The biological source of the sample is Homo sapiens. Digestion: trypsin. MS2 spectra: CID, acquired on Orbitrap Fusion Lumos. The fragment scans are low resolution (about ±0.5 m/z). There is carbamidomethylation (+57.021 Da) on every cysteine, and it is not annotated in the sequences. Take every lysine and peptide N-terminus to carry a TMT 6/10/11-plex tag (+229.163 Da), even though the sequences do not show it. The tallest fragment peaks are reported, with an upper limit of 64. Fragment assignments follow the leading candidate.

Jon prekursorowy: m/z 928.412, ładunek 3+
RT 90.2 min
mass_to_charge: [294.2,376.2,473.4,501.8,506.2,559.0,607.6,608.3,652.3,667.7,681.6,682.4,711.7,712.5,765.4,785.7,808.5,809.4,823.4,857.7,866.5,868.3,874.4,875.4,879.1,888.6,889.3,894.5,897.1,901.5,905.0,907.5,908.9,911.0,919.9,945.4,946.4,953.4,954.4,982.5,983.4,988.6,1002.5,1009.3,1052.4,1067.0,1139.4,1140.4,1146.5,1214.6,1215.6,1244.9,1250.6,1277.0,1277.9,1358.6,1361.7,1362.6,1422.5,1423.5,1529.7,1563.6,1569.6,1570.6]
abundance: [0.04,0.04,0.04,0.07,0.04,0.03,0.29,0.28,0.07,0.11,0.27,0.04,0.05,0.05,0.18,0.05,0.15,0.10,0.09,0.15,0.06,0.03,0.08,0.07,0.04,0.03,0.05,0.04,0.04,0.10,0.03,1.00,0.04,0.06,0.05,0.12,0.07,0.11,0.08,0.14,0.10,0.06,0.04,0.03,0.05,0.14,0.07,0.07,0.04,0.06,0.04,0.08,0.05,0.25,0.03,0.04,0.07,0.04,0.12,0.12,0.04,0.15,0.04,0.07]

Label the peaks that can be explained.
y6+ at 652.3, y9+ +GED at 953.4, y10+ +V at 1052.4, y11+ +S at 1139.4, y13+ +PW at 1422.5, y14+ +F at 1569.6, y17++ +GPD at 919.9, y18++ +H at 988.6, b3+ +SYQ at 608.3, b5+ +AE at 808.5, b6+ +H at 945.4, b6++ at 473.4, b7+ +G at 1002.5, b7++ at 501.8, b9+ +PD at 1214.6, b9++ at 607.6, b10+ +F at 1361.7, b10++ at 681.6, b13++ +PWS at 866.5, b21++ at 1277.0, y17-H2O++ at 911.0, b12++ or y22+++ at 823.4, b13-H2O++ or b13-NH3++ at 857.7, b5+ iso1 at 809.4, b6+ iso1 at 946.4, y9+ iso1 at 954.4, b9+ iso1 at 1215.6, b10+ iso1 at 1362.6, y13+ iso1 at 1423.5

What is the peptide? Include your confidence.
#1 SYQAEHGPDFPWSVGEDM[Oxidation]SADGR | 99%

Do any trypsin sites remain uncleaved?
No site was missed.

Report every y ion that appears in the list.
y6, y9, y10, y11, y13, y14, y17 and y18.